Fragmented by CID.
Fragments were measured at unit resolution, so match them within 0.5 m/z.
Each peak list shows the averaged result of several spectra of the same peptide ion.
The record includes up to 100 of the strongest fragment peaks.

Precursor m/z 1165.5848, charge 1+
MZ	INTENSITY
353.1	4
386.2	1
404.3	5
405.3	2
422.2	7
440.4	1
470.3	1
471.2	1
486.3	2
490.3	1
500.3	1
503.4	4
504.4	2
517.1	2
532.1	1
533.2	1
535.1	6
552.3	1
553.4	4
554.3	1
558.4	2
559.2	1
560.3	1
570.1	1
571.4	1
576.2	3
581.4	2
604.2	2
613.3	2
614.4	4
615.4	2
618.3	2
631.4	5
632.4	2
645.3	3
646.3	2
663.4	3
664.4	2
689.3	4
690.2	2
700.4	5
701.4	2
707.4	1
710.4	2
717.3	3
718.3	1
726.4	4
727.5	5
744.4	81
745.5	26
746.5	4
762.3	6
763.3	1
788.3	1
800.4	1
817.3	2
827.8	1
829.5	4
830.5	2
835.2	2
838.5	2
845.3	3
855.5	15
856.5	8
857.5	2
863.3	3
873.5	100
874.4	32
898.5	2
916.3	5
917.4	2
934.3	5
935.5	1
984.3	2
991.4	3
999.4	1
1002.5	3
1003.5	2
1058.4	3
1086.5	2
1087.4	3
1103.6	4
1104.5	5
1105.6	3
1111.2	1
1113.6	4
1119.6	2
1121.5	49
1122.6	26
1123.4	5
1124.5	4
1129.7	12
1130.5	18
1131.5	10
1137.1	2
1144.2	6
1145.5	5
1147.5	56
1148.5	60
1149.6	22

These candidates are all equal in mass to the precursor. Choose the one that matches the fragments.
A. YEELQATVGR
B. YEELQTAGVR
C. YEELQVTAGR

C, namely YEELQVTAGR. Matching the b and y ions to the spectrum gives 11 for A, 10 for B and 13 for C.

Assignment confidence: almost certain, 99%
Explained peaks:
873.5	y8
855.5	y8-H2O
744.4	y7 or b6-H2O
1147.5	prec-H2O
1148.5	prec-NH3
856.5	y8-H2O M+1
874.4	y8 M+1